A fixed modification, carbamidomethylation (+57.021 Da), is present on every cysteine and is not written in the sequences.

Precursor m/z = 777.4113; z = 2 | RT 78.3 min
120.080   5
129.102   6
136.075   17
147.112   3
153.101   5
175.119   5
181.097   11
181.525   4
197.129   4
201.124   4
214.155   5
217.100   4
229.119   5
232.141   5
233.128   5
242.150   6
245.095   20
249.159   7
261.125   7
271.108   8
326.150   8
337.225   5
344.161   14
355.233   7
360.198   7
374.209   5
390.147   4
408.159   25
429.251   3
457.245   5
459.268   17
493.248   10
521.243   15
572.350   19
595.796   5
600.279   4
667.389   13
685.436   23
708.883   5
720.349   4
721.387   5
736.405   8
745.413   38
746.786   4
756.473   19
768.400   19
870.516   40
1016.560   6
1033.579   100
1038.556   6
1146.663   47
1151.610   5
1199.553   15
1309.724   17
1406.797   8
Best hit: M[Oxidation]PYIYNALIVQGR - 99%
Elemental formula: C71H112N18O19S | Explained intensity: 75% | Order not shown by the fragments: M1-P2
Annotated peaks: 1033.579 = y9 | 1146.663 = y10 | 870.516 = y8 | 745.413 = precursor-CH4SO^2+ | 408.159 = b3 | 685.436 = y6 | 245.095 = b2 | 768.400 = precursor-H2O^2+ | 756.473 = y7 | 572.350 = y5 | 1309.724 = y11 | 136.075 = imm. Y | 459.268 = y4 | 521.243 = b4 | 344.161 = b3-CH4SO | 181.097 = b2-CH4SO | 493.248 = a4 | 360.198 = y3 | 261.125 = internal PY | 1016.560 = y9-NH3 | 233.128 = internal PY-CO | 457.245 = b4-CH4SO | 175.119 = y1 | 232.141 = y2 | 374.209 = internal PYI | 390.147 = b3-H2O | 217.100 = a2

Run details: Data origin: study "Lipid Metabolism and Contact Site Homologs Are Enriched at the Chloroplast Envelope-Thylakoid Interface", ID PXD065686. Sample origin: Lathyrus oleraceus. Conditions of this sample: material: chloroplast membrane fraction; extract: sucrose gradient membrane fraction, in-gel tryptic digest. Proteins were subjected to digestion with trypsin. The data come from Orbitrap Eclipse.